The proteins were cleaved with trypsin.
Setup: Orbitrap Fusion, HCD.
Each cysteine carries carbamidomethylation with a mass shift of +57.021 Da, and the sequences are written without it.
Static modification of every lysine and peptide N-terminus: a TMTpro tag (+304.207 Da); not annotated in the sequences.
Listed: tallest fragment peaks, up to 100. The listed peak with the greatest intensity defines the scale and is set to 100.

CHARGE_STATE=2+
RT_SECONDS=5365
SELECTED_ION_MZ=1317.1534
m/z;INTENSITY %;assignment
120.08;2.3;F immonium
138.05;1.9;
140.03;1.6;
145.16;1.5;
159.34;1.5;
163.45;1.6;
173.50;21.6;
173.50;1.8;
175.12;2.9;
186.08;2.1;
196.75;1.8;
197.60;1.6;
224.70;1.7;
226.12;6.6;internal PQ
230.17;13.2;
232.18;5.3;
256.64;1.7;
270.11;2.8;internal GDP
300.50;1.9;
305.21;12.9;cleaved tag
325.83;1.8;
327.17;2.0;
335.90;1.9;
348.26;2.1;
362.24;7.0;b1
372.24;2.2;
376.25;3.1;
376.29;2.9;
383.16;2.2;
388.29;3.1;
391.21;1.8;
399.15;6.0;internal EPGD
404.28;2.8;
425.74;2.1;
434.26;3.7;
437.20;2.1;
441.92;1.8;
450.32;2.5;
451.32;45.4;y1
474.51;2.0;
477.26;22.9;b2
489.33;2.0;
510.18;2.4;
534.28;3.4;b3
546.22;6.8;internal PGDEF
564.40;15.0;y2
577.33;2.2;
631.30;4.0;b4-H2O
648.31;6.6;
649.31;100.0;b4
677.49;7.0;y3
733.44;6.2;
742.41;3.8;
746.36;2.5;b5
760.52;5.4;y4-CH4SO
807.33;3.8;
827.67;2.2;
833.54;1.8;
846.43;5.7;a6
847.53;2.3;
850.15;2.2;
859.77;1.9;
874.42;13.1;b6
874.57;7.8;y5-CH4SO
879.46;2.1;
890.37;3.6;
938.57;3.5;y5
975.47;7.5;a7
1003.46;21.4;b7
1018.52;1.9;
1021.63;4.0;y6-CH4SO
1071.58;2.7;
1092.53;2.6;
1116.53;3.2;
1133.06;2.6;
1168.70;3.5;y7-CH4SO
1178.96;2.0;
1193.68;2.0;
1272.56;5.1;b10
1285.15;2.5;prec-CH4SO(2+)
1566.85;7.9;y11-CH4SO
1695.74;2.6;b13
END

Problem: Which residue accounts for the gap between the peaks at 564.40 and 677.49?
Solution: Peak-to-peak difference 113.09; matches leucine or isoleucine (L/I), residue mass 113.08.

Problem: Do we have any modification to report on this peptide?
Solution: Yes, it carries oxidation on M15.

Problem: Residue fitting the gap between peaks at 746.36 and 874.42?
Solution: Observed 128.06, residue mass 128.06, matched to glutamine (Q).

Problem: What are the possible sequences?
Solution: GDGDPQEPGDEFFNM[Oxidation]LIK [99%]

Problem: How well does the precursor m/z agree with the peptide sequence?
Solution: Calculated m/z 1317.1561 implies an error of -2.0 ppm.

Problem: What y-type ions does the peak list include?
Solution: y1, y2, y3 and y5.

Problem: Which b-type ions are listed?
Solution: b1, b2, b3, b4, b5, b6, b7, b10 and b13.